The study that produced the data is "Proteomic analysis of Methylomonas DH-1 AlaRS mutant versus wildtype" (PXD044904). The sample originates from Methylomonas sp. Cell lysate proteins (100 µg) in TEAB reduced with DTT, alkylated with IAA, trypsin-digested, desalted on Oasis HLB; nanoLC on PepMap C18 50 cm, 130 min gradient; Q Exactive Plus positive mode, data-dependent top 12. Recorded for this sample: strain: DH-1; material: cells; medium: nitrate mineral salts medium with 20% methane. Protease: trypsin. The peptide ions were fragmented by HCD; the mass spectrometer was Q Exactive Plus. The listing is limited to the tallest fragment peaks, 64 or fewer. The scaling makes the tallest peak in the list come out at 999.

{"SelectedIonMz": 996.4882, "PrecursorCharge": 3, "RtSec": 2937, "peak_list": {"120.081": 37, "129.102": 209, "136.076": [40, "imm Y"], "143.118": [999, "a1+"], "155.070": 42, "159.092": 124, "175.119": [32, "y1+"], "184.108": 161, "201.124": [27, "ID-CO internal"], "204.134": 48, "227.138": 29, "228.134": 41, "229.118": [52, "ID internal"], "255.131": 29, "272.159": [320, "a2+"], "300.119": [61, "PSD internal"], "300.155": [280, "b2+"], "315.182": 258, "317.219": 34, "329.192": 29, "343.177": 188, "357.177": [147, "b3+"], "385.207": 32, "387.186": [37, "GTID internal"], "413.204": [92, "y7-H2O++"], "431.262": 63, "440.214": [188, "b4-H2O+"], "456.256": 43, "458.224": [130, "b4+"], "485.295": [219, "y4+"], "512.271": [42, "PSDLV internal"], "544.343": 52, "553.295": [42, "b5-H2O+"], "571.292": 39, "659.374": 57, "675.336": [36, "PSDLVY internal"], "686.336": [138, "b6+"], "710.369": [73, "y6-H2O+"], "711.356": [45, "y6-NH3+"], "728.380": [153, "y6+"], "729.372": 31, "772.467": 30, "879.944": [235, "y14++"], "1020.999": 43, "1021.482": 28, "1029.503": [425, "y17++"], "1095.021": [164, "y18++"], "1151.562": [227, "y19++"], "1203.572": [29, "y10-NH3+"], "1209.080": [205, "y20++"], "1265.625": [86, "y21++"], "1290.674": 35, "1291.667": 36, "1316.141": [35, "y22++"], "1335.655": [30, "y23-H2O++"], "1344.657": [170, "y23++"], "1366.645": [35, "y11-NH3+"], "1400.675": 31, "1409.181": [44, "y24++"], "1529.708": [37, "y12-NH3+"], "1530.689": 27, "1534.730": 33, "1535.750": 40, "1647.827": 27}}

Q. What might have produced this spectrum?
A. (+57.02)-IEGTIDLMPSDLVYYTYLDQDGRPR 90%

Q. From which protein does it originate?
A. AAA family ATPase (A1356_03200, A0AA91D7W5, Methylomonas koyamae), residues 73 to 97; the same sequence is also encoded elsewhere (other genes: 1).

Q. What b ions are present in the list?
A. b2, b3, b4 and b6.

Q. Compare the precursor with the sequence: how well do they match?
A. With a calculated m/z of 996.4867, the error comes to +1.5 ppm.

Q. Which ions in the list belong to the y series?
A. y1, y4, y6, y14, y17, y18, y19, y20, y21, y22, y23 and y24.